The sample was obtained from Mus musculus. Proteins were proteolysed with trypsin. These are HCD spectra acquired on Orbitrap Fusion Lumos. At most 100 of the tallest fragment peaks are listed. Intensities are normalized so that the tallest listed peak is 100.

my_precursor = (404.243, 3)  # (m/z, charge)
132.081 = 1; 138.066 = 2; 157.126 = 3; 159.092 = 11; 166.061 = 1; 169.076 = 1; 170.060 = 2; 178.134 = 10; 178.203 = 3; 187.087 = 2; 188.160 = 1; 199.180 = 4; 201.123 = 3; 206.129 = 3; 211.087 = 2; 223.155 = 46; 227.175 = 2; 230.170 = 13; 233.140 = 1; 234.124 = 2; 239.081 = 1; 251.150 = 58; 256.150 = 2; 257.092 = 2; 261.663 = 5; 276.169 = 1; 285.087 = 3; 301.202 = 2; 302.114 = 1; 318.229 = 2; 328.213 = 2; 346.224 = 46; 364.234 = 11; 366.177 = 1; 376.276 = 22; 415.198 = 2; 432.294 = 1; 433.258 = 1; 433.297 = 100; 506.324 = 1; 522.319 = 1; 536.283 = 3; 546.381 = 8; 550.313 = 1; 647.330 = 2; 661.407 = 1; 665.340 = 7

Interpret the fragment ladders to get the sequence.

The precursor appears at m/z 404.243 with charge 3+; its neutral mass is 1209.707 Da.

y-ion ladder, read starting at the C-terminus, from H2O plus a proton (19.018):
y1 376.276: +357.258 = K(+229.16)
y2 433.297: +57.021 = G
y3 546.381: +113.084 = L/I
y4 661.407: +115.026 = D
Gap between the last y ion and the whole peptide (MH+): 549.31 = residues not identified by this step

For the b series, read from the N-terminus and start from a proton (1.007):
b2 251.150: +250.143 = a gap consistent with H + L/I
b3 364.234: +113.084 = L/I
b4 550.313: +186.079 = W
b5 665.340: +115.027 = D
Going from the last b ion to the whole peptide (MH+ minus water): 527.36 = residues not identified by this step

Sequence with mass gaps: (250.143 Da)LWDLGK[+229.1629]. Read L as L or I.

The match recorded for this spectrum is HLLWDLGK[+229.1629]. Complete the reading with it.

HL weighs 250.143, for the gap of 250.143.
Calculated mass 1209.707 Da; observed 1209.707 Da.

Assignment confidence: confident, 99%
Annotation: 159.092 imm. W, 199.180 LL-CO internal, 223.155 a2, 227.175 LL internal, 230.170 whole tag, 233.140 b2-H2O, 251.150 b2, 302.114 WD internal, 346.224 b3-H2O, 364.234 b3, 376.276 y1, 415.198 LWD internal, 433.297 y2, 522.319 a4, 546.381 y3, 550.313 b4, 647.330 b5-H2O, 661.407 y4, 665.340 b5